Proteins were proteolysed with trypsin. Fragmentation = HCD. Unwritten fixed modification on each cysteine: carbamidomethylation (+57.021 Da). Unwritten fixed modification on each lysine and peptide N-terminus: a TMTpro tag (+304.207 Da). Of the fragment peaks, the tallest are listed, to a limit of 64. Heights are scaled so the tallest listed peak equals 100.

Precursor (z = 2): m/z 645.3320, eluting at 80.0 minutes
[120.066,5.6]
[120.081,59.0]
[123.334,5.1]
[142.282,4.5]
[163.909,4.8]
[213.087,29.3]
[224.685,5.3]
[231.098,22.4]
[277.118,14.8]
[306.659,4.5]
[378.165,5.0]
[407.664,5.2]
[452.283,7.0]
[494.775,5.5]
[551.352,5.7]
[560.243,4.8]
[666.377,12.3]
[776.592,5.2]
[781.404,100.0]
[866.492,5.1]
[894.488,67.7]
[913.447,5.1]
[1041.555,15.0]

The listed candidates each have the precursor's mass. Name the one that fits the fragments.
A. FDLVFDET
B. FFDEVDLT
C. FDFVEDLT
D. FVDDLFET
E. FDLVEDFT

Candidate D. Matching b and y ions: 3 for A, 2 for B, 2 for C, 7 for D and 2 for E.

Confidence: 99%
Peak assignments: y1 = 120.066; immonium F = 120.081; y2-H2O = 231.098; int(FE) = 277.118; y3-H2O = 378.165; b1 = 452.283; b2 = 551.352; b3 = 666.377; b4 = 781.404; a5 = 866.492; b5 = 894.488; b6 = 1041.555